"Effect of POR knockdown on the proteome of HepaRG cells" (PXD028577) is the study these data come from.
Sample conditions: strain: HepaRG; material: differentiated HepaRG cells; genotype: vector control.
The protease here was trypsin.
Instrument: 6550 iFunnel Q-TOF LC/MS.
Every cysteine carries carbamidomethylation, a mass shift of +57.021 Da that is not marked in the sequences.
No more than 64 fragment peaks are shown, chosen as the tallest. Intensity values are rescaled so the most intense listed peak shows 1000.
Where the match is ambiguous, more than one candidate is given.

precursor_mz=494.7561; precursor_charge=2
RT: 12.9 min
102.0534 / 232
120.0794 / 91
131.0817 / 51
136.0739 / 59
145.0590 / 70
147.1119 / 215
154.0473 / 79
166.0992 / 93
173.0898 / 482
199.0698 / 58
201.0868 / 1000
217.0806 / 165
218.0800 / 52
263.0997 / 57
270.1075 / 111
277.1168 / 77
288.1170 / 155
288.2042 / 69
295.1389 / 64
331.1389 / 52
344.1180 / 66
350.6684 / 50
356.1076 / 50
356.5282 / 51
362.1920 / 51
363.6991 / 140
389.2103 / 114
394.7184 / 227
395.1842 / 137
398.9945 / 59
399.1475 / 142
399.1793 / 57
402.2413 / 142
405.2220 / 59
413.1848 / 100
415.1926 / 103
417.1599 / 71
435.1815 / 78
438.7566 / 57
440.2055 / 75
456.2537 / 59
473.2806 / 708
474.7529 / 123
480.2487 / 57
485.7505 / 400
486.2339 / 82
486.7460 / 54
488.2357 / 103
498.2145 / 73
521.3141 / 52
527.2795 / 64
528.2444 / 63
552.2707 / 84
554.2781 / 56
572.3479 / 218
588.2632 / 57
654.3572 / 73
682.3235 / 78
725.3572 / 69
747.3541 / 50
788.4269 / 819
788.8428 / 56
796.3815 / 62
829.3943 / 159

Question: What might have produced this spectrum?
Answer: AESEVANLR
Match confidence: 0.99

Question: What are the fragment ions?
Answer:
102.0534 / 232 [Imm-E]
120.0794 / 91 [?]
131.0817 / 51 [?]
136.0739 / 59 [?]
145.0590 / 70 [?]
147.1119 / 215 [?]
154.0473 / 79 [?]
166.0992 / 93 [?]
173.0898 / 482 [a2]
199.0698 / 58 [int(ES-18)]
201.0868 / 1000 [b2]
217.0806 / 165 [int(ES)]
218.0800 / 52 [?]
263.0997 / 57 [?]
270.1075 / 111 [b3-18]
277.1168 / 77 [?]
288.1170 / 155 [b3]
288.2042 / 69 [y2]
295.1389 / 64 [?]
331.1389 / 52 [?]
344.1180 / 66 [?]
350.6684 / 50 [?]
356.1076 / 50 [?]
356.5282 / 51 [?]
362.1920 / 51 [?]
363.6991 / 140 [?]
389.2103 / 114 [?]
394.7184 / 227 [y7^2]
395.1842 / 137 [?]
398.9945 / 59 [?]
399.1475 / 142 [b4-18]
399.1793 / 57 [?]
402.2413 / 142 [y3]
405.2220 / 59 [?]
413.1848 / 100 [?]
415.1926 / 103 [?]
417.1599 / 71 [b4]
435.1815 / 78 [?]
438.7566 / 57 [?]
440.2055 / 75 [?]
456.2537 / 59 [y4-17]
473.2806 / 708 [y4]
474.7529 / 123 [?]
480.2487 / 57 [?]
485.7505 / 400 [parent-18^2]
486.2339 / 82 [parent-17^2]
486.7460 / 54 [?]
488.2357 / 103 [?]
498.2145 / 73 [b5-18]
521.3141 / 52 [?]
527.2795 / 64 [?]
528.2444 / 63 [?]
552.2707 / 84 [?]
554.2781 / 56 [?]
572.3479 / 218 [y5]
588.2632 / 57 [?]
654.3572 / 73 [?]
682.3235 / 78 [?]
725.3572 / 69 [?]
747.3541 / 50 [?]
788.4269 / 819 [y7]
788.8428 / 56 [?]
796.3815 / 62 [b8-18]
829.3943 / 159 [?]